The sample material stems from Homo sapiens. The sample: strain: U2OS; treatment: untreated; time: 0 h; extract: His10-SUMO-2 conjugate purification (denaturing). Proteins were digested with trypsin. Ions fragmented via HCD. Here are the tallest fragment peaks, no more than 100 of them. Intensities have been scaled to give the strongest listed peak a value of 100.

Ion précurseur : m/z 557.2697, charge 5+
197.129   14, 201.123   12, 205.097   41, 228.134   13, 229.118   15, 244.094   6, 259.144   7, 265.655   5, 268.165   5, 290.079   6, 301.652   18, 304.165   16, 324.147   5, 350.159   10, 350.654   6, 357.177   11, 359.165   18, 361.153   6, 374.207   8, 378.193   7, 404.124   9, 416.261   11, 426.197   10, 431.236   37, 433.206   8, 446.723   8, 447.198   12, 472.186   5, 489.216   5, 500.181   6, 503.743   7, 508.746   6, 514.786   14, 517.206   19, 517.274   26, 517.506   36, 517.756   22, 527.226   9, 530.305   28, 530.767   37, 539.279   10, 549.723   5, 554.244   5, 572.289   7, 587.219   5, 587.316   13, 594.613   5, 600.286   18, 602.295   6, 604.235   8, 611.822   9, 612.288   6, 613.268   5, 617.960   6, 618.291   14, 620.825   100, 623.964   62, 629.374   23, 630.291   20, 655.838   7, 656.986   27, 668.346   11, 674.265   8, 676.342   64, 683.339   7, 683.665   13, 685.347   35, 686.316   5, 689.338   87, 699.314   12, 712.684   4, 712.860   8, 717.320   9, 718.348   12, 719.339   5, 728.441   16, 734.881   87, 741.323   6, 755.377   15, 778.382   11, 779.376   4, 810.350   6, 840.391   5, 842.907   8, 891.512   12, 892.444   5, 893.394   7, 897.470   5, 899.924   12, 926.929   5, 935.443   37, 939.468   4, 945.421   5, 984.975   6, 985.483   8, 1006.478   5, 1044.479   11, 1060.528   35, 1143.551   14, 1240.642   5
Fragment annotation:
689.338	y18 3+
623.964	y16 3+
530.767	y9 2+
935.443	y16 2+
1060.528	y9
656.986	y17 3+
630.291	b5
517.206	b4
600.286	y15 3+
755.377	y6
587.316	y10 2+
228.134	b2
718.348	y19 3+
699.314	b6-H2O
899.924	y15 2+
357.177	b3
668.346	y5
778.382	y13 2+
416.261	y3
404.124	internal-NEC[Carbamidomethyl]
717.320	b6
712.860	y12 2+
842.907	y14 2+
446.723	y7 2+
985.483	y17 2+ isotope
655.838	y11 2+
378.193	y6 2+
361.153	internal-C[Carbamidomethyl]IS
602.295	a5
984.975	y17 2+
500.181	b4-NH3
926.929	y16-NH3 2+
613.268	b5-NH3
268.165	internal-PVA
489.216	a4
892.444	y7
Putative peptide: LNEC[Carbamidomethyl]ISPVANEMNHLPAHSHDLQR [almost certain, 99%]
Chemical formula: C116H184N38O38S2; Theoretical neutral mass: 2781.3075 Da; Error: +1.7 ppm; Share of listed intensity explained: 38%